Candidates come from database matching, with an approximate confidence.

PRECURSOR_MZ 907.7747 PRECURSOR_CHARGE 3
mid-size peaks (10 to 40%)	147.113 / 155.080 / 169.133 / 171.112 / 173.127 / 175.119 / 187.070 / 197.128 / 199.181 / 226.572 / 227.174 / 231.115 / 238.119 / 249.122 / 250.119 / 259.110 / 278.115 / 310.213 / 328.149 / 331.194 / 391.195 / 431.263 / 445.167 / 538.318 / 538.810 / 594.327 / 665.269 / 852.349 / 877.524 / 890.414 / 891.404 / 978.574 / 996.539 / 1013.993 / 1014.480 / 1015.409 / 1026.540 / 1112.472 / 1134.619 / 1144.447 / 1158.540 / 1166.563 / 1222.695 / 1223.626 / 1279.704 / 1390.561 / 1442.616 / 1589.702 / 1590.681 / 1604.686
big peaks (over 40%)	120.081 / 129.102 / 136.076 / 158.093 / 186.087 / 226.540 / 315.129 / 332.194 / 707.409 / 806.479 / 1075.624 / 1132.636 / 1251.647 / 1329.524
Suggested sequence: NAEYDLEGHDNALFGPTAVLYVNAK [high, 99%]
Modified residues: none
Elemental formula: C122H181N31O40
Error: -2.2 ppm
Intensity explained: 55%
Cleavages seen: 15 of 24
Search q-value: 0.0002
Protein match: Large ribosomal subunit protein uL10 (rplJ, H9UF11)
Location: 68-92
Residues the ladder does not order: N1-A2, Y4-D10, N11-A12, N23-A24
Fragment matches:
147.113,y1 +K
332.194,y3 +NA
431.263,y4 +V
594.327,y5 +Y
707.409,y6 +L
806.479,y7 +V
877.524,y8 +A
978.574,y9 +T
1075.624,y10 +P
538.318,y10²⁺
1132.636,y11 +G
1279.704,y12 +F
186.087,b2 +NA
315.129,b3 +E
1144.447,b10
1329.524,b12 +NA
665.269,b12²⁺
1442.616,b13 +L
1589.702,b14 +F
129.102,y1-H2O
158.093,a2
155.080,GP internal
171.112,AV internal
187.070,EG internal
120.081,imm F
136.076,imm Y

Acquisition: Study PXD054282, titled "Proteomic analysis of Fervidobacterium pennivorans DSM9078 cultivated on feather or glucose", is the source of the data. Biological source: Fervidobacterium pennivorans DSM 9078. Sample conditions: strain: DSM 9078; genome: CP003260. Digestion of the proteins employed trypsin. The mass spectrometer used for acquisition was Orbitrap Exploris 480.